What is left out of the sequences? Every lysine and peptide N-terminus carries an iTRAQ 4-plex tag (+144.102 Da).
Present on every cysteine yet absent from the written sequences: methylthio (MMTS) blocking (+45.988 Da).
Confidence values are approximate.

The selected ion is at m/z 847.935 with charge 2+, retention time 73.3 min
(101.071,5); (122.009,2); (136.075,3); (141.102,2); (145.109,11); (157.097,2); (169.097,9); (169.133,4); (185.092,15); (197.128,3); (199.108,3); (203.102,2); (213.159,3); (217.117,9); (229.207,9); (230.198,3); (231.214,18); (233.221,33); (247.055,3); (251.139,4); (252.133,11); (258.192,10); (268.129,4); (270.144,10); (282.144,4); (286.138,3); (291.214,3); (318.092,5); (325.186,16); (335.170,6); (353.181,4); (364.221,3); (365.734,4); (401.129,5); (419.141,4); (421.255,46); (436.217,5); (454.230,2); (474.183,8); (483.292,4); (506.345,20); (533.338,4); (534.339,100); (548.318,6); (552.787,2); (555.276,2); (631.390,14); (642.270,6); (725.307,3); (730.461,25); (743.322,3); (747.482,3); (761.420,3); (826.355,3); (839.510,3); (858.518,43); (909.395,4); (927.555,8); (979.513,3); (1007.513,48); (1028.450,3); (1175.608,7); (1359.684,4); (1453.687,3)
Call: IYIPVQCPTTATTP (prob. 99%)
Modified residues: only the fixed ones
Formula: C73[13C]3H123N16[15N]O22S2
Theoretical neutral mass: 1693.8541 Da
Share of listed intensity explained: 64%
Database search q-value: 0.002
Protein: Bifunctional inhibitor/plant lipid transfer protein/seed storage helical domain-containing protein (LOC123150303, A0A3B6RB62)
Protein positions: 253-266
Species: Triticum aestivum
Observed mass: 1693.855 Da
Cleavage: one end was not made by the enzyme
Order taken from the database: P8-T12, T13-P14
Annotation: 101.071 immonium Q, 136.075 immonium Y, 145.109 intact tag, 169.133 int PV-CO, 185.092 int TT-H2O, 197.128 int PV, 199.108 y2-H2O, 203.102 int TT, 217.117 y2, 230.198 a1, 247.055 int CP, 258.192 b1, 325.186 int PVQ, 421.255 b2, 474.183 int PVQC, 506.345 a3, 534.339 b3, 631.390 b4, 730.461 b5, 858.518 b6, 979.513 a7, 1007.513 b7, 1359.684 b11-H2O

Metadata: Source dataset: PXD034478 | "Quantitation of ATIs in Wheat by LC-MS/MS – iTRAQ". Species in the dataset: Triticum aestivum and Triticum turgidum subsp. durum. Amylase/trypsin inhibitors (ATIs) were silenced in common wheat (Bobwhite, by RNAi) and durum wheat (Svevo, by CRISPR-Cas9 editing), and controls and silenced lines were compared by several LC-MS/MS quantitation approaches. In this iTRAQ dataset each durum or common wheat repetition combined the control cultivar (two channels) and one silenced line (two channels) in a 4-plex, fractionated into 12 high-pH fractions. Recorded for this sample: material: wholemeal flour (grain); extract: total extractable protein (50% 1-propanol, Tris-HCl, DTT), tryptic peptides; itraq mix: control cultivar (114, 116) and ATI-silenced line (115, 117). Protein digestion was performed with trypsin. The measurements were made on Q Exactive HF.